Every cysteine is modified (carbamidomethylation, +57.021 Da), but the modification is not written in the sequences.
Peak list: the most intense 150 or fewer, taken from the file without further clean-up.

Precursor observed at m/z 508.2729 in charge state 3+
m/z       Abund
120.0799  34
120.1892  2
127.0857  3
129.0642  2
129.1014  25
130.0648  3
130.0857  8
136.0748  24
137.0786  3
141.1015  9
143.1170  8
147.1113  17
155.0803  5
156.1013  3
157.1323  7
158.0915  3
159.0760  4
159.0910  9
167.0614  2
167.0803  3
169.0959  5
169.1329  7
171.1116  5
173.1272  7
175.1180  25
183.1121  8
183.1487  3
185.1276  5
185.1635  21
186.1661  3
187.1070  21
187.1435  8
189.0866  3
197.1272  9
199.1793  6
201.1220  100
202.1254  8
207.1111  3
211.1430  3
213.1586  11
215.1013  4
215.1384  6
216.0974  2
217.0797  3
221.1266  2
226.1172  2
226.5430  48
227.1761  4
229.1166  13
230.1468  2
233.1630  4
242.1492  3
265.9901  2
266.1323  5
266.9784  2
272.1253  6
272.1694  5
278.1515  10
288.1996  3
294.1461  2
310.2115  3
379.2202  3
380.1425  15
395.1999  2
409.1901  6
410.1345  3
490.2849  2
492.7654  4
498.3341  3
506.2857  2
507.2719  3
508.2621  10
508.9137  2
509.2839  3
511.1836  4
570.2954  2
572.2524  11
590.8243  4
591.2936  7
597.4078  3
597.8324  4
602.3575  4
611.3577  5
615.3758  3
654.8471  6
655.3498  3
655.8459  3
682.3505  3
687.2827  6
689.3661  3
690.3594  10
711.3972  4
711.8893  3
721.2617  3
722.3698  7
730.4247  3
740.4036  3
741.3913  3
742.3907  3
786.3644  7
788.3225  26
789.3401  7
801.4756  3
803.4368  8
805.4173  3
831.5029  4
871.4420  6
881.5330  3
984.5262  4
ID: DVGAPVLMEHVISR (confidence 0.90)
Modifications: none; Precursor mass error: -0.3 ppm; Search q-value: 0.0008; Precursor neutral mass: 1521.797 Da; Residues whose order the peaks leave open: D1-V2, P5-V6, H10-S13
Fragment ions:
158.0915: y(1)-NH3
175.1180: y(1)
187.1070: a(2)
215.1013: b(2)
272.1253: b(3)
492.7654: y(8)(2+)
590.8243: y(10)(2+)
611.3577: y(5)
654.8471: y(12)(2+)
655.3498: y(12)(2+) M+1
655.8459: y(12)(2+) M+2
740.4036: y(6)
871.4420: y(7)
984.5262: y(8)

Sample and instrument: Sample details: material: tomb wall material. Proteins were digested with trypsin. What were the spectra measured on? Orbitrap Exploris 480.